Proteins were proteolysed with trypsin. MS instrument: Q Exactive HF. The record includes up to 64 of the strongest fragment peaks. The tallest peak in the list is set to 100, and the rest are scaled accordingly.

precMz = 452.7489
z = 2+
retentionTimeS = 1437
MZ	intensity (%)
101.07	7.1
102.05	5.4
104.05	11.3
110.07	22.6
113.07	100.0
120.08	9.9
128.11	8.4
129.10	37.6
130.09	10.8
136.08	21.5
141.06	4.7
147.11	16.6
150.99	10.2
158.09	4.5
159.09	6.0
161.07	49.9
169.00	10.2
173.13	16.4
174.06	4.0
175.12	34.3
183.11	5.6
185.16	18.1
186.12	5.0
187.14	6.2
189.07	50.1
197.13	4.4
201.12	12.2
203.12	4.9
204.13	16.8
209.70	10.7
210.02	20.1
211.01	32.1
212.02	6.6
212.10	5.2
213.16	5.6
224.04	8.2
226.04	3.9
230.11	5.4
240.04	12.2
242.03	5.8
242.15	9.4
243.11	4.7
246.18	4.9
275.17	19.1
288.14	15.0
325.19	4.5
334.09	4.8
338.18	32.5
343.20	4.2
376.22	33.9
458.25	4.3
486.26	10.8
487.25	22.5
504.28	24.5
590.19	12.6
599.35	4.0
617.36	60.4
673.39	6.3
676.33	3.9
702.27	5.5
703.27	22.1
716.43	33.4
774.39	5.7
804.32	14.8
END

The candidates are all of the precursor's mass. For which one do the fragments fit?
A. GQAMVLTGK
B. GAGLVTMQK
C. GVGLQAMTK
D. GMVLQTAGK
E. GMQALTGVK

(D)

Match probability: 0.99
Ions assigned:
immonium Q 101.07
immonium M 104.05
y1-H2O 129.10
y1-NH3 130.09
y1 147.11
a2 161.07
y2-H2O 186.12
b2 189.07
y2 204.13
TAG-H2O internal 212.10
TAG internal 230.11
y3 275.17
b3 288.14
LQT-H2O internal 325.19
LQT internal 343.20
y4 376.22
y5-H2O 486.26
y5-NH3 487.25
y5 504.28
y6-H2O 599.35
y6 617.36
y7 716.43